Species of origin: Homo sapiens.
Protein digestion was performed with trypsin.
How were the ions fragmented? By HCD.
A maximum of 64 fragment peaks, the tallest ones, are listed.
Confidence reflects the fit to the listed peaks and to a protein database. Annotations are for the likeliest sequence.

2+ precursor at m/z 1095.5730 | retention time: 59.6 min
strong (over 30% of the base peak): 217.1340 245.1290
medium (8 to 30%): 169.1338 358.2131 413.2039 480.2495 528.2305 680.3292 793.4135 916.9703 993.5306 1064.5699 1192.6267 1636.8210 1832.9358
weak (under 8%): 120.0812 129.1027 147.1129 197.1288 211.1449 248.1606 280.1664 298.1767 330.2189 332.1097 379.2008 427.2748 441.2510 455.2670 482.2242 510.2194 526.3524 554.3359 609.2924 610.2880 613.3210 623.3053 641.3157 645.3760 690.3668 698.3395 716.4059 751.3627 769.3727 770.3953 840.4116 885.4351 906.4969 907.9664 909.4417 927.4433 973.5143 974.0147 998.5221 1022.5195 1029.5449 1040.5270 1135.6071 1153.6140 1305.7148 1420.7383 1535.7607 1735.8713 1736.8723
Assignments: 147.11: y1+, 248.16: y2+, 379.20: y3+, 480.25: y4+, 609.29: y5+, 680.33: y6+, 793.41: y7+, 906.50: y8+, 993.53: y9+, 1064.57: y10+, 1135.61: y11+, 1192.63: y12+, 1305.71: y13+, 1420.74: y14+, 1535.76: y15+, 1636.82: y16+, 1735.87: y17+, 1832.94: y18+, 916.97: y18++, 973.51: y19++, 245.13: b2+, 358.21: b3+, 455.27: b4+, 554.34: b5+, 885.44: b8+, 998.52: b9+, 129.10: y1-H2O+, 907.97: y18-H2O++, 217.13: a2+, 330.22: a3+, 169.13: internal PV-CO, 197.13: internal PV, 211.14: internal IP, 280.17: internal PVT-H2O, 298.18: internal PVT, 332.11: internal TDD, 413.20: internal PVTD, 528.23: internal PVTDD, 641.32: internal PVTDDL, 120.08: imm F, 974.01: y19++ isotope, 1736.87: y17+ isotope
Assignment: PFIPVTDDLGAASIIAETMTK (high, 99%)
Formula: C98H160N22O32S; Monoisotopic mass: 2189.1290 Da; Mass error: +1.1 ppm; Order not shown by the fragments: P1-F2